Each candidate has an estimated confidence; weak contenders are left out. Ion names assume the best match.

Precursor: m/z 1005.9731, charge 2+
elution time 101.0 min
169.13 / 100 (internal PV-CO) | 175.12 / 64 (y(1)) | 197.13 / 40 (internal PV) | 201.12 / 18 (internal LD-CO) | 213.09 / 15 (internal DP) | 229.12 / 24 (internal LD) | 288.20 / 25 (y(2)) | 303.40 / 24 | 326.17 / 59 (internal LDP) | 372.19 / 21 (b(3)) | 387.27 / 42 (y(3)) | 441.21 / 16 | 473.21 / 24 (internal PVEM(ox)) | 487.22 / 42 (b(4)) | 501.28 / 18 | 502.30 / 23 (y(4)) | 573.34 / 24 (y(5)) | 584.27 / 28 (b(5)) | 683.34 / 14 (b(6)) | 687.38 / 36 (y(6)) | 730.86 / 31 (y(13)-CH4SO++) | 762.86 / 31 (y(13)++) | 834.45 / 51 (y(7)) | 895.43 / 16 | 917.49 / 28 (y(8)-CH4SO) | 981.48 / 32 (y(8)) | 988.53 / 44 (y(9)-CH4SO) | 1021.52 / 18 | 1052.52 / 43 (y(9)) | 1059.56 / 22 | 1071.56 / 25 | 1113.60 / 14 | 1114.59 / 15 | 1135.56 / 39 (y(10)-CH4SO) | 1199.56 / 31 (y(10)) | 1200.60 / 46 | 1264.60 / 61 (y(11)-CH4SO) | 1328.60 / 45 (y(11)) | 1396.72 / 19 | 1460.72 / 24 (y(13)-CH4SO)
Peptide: (pyro)-QFLDPVEM(ox)AM(ox)FNADVIR (99%)
Formula: C89H135N21O28S2 | Calculated mass: 2009.9227 Da | Bonds covered: 14 of 16 | From protein: F420-dependent methylenetetrahydromethanopterin dehydrogenase (mtd, Q6M099) | Protein positions: 126-142 | Precursor neutral mass: 2009.932 Da | Order not fixed by the main ion series: Q1-L3

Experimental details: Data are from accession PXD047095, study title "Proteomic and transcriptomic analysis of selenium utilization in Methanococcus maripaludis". Taxon: Methanococcus maripaludis. The sample: strain: JJ (DSM 2067); genome: CP026606; material: cells; medium: McSe medium. The peptides result from digestion with trypsin. Instrument and fragmentation method: Q Exactive, HCD.